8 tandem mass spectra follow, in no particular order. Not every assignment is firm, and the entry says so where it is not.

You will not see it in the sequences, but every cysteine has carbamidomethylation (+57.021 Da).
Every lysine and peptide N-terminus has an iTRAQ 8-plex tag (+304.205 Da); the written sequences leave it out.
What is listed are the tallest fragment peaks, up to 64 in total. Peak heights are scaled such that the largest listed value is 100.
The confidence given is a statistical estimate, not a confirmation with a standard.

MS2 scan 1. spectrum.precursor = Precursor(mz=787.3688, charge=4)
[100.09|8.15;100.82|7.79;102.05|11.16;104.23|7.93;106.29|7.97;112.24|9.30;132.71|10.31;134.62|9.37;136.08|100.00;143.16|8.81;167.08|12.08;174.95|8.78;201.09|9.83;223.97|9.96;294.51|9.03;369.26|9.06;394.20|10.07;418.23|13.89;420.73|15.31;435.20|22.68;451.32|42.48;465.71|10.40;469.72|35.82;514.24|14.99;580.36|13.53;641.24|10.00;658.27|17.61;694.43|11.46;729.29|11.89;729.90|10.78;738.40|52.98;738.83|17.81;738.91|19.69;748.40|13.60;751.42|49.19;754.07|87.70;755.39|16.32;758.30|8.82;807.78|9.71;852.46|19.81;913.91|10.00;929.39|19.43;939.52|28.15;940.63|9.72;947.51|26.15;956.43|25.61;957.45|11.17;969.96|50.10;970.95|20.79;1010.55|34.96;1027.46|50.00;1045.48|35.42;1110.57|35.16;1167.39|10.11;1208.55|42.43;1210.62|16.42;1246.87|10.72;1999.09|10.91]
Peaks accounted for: none made
Candidate: no reliable match
Neutral mass: 3145.446 Da

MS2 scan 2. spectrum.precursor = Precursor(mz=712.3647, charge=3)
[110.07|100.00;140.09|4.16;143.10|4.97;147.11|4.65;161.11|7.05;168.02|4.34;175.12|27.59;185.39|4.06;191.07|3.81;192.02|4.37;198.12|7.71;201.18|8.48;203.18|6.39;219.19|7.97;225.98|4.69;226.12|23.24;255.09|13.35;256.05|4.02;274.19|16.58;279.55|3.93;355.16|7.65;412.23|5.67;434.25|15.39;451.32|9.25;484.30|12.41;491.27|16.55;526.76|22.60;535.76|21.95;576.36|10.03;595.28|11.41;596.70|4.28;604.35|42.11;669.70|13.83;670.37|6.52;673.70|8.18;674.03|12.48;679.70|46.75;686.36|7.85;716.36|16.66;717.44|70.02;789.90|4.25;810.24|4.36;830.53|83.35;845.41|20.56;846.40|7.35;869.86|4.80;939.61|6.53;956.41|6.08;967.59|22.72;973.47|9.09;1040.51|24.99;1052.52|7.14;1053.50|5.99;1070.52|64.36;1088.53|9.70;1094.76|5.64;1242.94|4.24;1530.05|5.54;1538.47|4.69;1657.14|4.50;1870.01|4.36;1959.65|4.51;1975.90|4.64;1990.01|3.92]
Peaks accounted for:
110.07	Imm-H
175.12	y1
198.12	internal-PQ-CO
226.12	internal-PQ
274.19	y2
355.16	internal-PQE
434.25	b1
484.30	b6 2+
491.27	b2
535.76	y10-H3PO4 2+
576.36	a3
604.35	b3
679.70	precursor-H3PO4 3+
716.36	y7-H3PO4
717.44	b4
830.53	b5
845.41	y8-H3PO4
846.40	y8-H3PO4 M+1
967.59	b6
973.47	y9-H3PO4
1070.52	y10-H3PO4
Candidate: EGILLHPQEGTQSS(ph)VR (50%); or EGILLHPQEGTQS(ph)SVR (30%); or EGILLHPQEGT(ph)QSSVR (20%)
Neutral mass: 2134.072 Da

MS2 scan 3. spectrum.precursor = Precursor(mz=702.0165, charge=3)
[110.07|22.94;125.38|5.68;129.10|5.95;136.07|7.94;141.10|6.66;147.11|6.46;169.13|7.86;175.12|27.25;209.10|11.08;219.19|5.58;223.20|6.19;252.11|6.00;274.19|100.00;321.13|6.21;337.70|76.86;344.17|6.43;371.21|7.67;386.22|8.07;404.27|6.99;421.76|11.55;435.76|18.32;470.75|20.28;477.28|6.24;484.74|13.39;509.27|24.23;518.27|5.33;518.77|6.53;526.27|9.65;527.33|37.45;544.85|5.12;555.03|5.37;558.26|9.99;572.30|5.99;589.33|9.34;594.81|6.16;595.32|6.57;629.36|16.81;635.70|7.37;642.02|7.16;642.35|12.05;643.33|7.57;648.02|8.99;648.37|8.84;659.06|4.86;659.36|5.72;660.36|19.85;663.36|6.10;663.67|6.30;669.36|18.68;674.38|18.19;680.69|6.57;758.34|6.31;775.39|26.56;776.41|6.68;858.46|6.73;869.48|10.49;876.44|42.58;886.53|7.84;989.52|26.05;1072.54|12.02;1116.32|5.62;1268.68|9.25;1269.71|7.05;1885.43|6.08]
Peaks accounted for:
175.12	y1
274.19	y2
337.70	b4-H3PO4 2+
344.17	internal-PVM(ox)
386.22	b5-H3PO4 2+
435.76	b6-H3PO4 2+
484.74	b6 2+
509.27	b7-H3PO4 2+
558.26	b7 2+
572.30	y5-NH3
589.33	y5
642.35	y6-H2O
643.33	y6-NH3
660.36	y6
669.36	precursor-H3PO4 3+
674.38	b4-H3PO4
680.69	precursor-CH4SO 3+
775.39	y7
776.41	y7 M+1
876.44	y8
989.52	y9
1072.54	y10-CH4SO
1268.68	y12-CH4SO
Candidate: RGSS(ph)PVM(ox)ITDALSDVR (90%); or RGS(ph)SPVM(ox)ITDALSDVR (5%)
Theoretical neutral mass: 2103.0338 Da
Neutral mass: 2103.028 Da

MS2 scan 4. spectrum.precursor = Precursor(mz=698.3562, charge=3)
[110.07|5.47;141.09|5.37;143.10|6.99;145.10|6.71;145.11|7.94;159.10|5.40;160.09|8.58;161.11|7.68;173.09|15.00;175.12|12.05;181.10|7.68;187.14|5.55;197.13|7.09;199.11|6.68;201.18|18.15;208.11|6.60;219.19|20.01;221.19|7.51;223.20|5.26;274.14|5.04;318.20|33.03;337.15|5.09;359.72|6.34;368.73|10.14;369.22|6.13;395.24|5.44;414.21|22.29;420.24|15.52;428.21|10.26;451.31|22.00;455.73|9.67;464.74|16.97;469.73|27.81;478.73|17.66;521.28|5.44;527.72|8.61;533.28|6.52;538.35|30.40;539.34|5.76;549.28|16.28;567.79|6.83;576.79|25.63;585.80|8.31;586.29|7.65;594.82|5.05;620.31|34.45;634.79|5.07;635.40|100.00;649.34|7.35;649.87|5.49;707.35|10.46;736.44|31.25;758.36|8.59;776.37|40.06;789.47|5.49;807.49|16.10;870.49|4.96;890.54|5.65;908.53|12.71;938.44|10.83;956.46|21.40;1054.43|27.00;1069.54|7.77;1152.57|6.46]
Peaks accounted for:
145.10	internal-TA-CO
173.09	internal-TA
181.10	internal-PT-H2O
199.11	internal-PT
274.14	internal-TAT
318.20	y3 2+
359.72	y4-H2O 2+
368.73	y4 2+
369.22	y4 2+ M+1
395.24	y5-H2O 2+
420.24	b1
451.31	y1
521.28	a2
538.35	y2
549.28	b2
620.31	b3
635.40	y3
707.35	b4
736.44	y4
776.37	b5-H3PO4
789.47	y5-H2O
807.49	y5
908.53	y6
1054.43	b7-H2O
Candidate: DEASS(ph)PTLTATPSK (95%)
Theoretical neutral mass: 2092.0551 Da
Neutral mass: 2092.047 Da

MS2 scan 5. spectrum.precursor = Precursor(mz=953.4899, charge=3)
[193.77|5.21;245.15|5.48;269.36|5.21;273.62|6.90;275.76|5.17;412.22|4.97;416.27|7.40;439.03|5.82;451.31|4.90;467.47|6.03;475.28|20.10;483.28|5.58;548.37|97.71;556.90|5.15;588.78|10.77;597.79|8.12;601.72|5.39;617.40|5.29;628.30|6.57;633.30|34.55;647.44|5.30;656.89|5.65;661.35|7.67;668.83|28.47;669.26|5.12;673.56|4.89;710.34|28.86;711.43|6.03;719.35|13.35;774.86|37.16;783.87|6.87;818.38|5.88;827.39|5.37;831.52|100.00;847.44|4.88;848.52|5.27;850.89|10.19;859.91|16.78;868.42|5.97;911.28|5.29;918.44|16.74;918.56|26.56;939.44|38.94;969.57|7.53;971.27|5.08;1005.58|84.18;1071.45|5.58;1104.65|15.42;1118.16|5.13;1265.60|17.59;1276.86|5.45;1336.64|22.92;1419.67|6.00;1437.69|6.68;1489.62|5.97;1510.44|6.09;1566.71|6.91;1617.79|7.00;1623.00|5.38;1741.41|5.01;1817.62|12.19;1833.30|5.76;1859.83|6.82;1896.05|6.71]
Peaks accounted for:
416.27	y5 2+
475.28	b2-H3PO4
548.37	y2
647.44	y3
831.52	y5
868.42	b5
918.56	y6
939.44	b6
1005.58	y7
1104.65	y8
1265.60	b10
1336.64	b11
1419.67	b12-H2O
1437.69	b12
1566.71	b13
Candidate: TS(ph)PPTAPTGAATESTVSSPSVPK (80%); or T(ph)SPPTAPTGAATESTVSSPSVPK (15%)
Neutral mass: 2857.448 Da

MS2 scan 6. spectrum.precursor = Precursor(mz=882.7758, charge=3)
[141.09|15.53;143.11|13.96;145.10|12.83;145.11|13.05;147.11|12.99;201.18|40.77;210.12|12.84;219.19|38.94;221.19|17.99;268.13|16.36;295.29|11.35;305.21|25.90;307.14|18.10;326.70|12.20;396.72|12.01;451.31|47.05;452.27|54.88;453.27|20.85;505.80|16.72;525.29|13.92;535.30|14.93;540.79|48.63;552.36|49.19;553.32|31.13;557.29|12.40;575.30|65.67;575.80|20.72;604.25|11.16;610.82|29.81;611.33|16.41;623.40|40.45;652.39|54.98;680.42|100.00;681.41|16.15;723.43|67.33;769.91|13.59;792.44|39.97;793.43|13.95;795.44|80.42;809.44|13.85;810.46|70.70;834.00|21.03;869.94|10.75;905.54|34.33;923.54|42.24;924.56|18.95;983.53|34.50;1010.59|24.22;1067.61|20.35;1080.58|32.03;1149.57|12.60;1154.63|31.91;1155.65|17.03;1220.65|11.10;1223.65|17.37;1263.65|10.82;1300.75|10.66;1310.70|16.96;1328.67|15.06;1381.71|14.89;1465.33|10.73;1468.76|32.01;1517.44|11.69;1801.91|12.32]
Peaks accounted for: none made
Candidate: no confident match
Neutral mass: 2645.306 Da

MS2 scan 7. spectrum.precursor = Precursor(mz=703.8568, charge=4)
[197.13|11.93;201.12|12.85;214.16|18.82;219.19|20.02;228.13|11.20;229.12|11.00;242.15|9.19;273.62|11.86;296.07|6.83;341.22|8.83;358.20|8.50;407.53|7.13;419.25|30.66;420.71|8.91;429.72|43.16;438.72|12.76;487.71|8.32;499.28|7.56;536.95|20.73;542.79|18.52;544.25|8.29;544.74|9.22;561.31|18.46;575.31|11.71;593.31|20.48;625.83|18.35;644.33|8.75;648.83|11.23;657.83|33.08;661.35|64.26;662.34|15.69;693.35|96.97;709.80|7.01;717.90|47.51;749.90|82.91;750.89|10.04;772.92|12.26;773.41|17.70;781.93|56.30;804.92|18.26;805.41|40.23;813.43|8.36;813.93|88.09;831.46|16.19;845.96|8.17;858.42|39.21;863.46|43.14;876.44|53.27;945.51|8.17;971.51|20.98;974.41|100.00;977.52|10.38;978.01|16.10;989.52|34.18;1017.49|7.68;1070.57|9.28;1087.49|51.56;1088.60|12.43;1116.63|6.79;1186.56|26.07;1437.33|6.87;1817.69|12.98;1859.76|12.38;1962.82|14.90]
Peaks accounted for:
201.12	internal-DL-CO
214.16	internal-QL-CO
228.13	internal-VQ
229.12	internal-DL
242.15	internal-QL
341.22	internal-LVQ
419.25	b1
499.28	y5 2+
542.79	y6 2+
561.31	y7-CH4SO 2+
575.31	b3-H3PO4
593.31	y7 2+
625.83	y8-CH4SO 2+
648.83	y8-H2O 2+
657.83	y8 2+
661.35	y9-CH4SO 2+
662.34	b4-H3PO4
693.35	y9 2+
717.90	y10-CH4SO 2+
749.90	y10 2+
781.93	y11-CH4SO 2+
804.92	y11-H2O 2+
805.41	y11-NH3 2+
813.93	y11 2+
831.46	y12-CH4SO 2+
863.46	y12 2+
876.44	b6-H3PO4
945.51	y14-CH4SO 2+
974.41	b6
977.52	y14 2+
978.01	y14 2+ M+1
989.52	b7-H3PO4
1070.57	y16 2+
1087.49	b7
1088.60	b8-H3PO4
1186.56	b8
Candidate: NS(ph)SSVDLVQLAETSKENM(ox)R (45%); or NSS(ph)SVDLVQLAETSKENM(ox)R (40%); or NSSS(ph)VDLVQLAETSKENM(ox)R (10%)
Neutral mass: 2811.398 Da

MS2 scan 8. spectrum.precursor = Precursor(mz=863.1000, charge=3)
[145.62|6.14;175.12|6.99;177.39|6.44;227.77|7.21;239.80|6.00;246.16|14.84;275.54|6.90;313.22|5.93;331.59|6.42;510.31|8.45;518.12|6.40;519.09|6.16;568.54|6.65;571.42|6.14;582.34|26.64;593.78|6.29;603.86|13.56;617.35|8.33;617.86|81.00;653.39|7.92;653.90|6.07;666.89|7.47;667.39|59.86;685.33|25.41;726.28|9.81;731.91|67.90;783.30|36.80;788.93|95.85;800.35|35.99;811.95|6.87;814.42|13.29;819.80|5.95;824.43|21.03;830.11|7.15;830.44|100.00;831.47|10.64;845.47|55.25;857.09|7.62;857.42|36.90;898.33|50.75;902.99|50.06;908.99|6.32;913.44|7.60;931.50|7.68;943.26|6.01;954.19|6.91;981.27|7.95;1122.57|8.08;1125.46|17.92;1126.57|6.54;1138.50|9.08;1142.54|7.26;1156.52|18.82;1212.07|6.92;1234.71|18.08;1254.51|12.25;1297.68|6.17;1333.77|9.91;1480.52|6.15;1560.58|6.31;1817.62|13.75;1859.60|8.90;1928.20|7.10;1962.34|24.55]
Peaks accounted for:
175.12	y1
246.16	y2
510.31	b7 2+
582.34	b9 2+
617.86	b10 2+
667.39	b11 2+
685.33	y7-H3PO4
726.28	y6
731.91	b12 2+
783.30	y7
788.93	b13 2+
800.35	y8-H3PO4
830.44	precursor-H3PO4 3+
845.47	b14 2+
857.09	precursor-H2O 3+
857.42	precursor-NH3 3+
898.33	y8
902.99	b15 2+
913.44	y9-H3PO4
931.50	b16 2+
1122.57	b20-H3PO4 2+
1125.46	y10
1156.52	y11-H3PO4
1234.71	b10
1254.51	y11
1333.77	b11
Candidate: RLTVTGSSGAVENIDGPSES(ph)AR (80%); or RLTVTGSSGAVENIDGPS(ph)ESAR (20%)
Neutral mass: 2586.278 Da

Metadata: The sample material stems from Phaeodactylum tricornutum. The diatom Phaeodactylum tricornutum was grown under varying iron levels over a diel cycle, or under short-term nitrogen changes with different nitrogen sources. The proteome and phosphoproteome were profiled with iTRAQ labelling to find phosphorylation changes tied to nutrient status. The experiment used LTQ Orbitrap Velos as its mass spectrometer.